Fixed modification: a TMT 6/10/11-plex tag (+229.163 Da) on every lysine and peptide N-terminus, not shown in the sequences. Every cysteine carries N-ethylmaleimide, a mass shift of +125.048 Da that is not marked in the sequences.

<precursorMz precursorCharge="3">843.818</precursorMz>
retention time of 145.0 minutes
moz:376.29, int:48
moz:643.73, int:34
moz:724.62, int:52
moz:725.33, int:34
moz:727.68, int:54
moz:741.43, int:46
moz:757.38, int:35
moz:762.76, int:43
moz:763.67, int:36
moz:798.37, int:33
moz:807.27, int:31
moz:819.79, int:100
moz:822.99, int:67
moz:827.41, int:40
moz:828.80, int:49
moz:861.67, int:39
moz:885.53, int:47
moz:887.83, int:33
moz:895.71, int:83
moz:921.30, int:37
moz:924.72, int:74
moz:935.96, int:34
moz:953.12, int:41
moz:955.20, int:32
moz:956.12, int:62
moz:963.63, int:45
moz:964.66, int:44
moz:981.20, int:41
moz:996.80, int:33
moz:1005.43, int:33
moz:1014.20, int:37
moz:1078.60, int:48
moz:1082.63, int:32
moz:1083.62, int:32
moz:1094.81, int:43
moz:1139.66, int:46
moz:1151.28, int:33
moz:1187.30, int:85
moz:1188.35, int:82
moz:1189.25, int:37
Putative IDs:
* LGILDLLDEECKMPK: fairly high, 90%
Intensity explained: 12%
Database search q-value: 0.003
Organism: Mus musculus
Explained peaks: 376.29 -> y1; 724.62 -> y7++; 741.43 -> b5; 1082.63 -> b8; 963.63 -> b12++

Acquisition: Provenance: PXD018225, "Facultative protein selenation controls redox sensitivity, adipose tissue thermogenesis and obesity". Species of origin: Mus musculus. Digestion: trypsin. Instrument: LTQ Orbitrap Velos, CID. The fragment scans are low resolution (about ±0.5 m/z).